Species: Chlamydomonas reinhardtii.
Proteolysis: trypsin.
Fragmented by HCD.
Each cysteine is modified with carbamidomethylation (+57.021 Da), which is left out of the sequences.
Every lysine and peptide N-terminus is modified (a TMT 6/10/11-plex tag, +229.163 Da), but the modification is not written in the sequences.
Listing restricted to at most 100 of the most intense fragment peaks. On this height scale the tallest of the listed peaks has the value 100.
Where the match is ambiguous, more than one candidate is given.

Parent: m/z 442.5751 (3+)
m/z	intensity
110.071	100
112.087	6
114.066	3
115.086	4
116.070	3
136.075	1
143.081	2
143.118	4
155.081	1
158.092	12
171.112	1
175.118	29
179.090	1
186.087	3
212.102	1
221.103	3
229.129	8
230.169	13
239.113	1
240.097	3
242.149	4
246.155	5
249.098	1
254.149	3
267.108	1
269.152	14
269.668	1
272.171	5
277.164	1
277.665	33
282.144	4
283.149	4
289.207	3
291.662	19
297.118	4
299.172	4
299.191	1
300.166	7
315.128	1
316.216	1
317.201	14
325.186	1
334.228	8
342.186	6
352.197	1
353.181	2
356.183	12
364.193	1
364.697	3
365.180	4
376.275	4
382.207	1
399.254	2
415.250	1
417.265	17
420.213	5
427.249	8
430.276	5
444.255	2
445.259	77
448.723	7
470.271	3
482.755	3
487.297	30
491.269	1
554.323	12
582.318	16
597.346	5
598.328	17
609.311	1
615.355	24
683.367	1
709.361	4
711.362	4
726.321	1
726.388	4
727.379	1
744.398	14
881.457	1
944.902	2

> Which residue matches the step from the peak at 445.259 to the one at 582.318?
The interval measures 137.059 and matches histidine (H), residue mass 137.059.

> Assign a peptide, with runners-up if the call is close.
SQHEQGIAAR
Reliability: near certain

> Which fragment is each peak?
- y1, 175.118
- y2, 246.155
- y4, 430.276
- y5, 487.297
- y6, 615.355
- y7, 744.398
- y8, 881.457
- b1, 317.201
- b2, 445.259
- b3, 582.318
- b3²⁺, 291.662
- b4, 711.362
- b4²⁺, 356.183
- b5²⁺, 420.213
- b6²⁺, 448.723
- y1-NH3, 158.092
- y2-NH3, 229.129
- y3-NH3, 300.166
- y5-NH3, 470.271
- y6-NH3, 598.328
- y7-H2O, 726.388
- y7-NH3²⁺, 364.193
- b2-H2O, 427.249
- b3-NH3²⁺, 283.149
- a1, 289.207
- a2, 417.265
- a3, 554.323
- a4, 683.367
- int. AA-CO, 115.086
- int. AA, 143.081
- int. GI-CO, 143.118
- int. GI, 171.112
- int. QG, 186.087
- int. HE-CO, 239.113
- int. GIA, 242.149
- int. HE-H2O, 249.098
- int. HE, 267.108
- int. EQG-H2O, 297.118
- int. QGI, 299.172
- int. EQG, 315.128
- imm H, 110.071
- imm R-NH3, 112.087
- cleaved tag, 230.169

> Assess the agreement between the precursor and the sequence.
Taking 442.5756 as the calculated m/z, the error equals -1.2 ppm.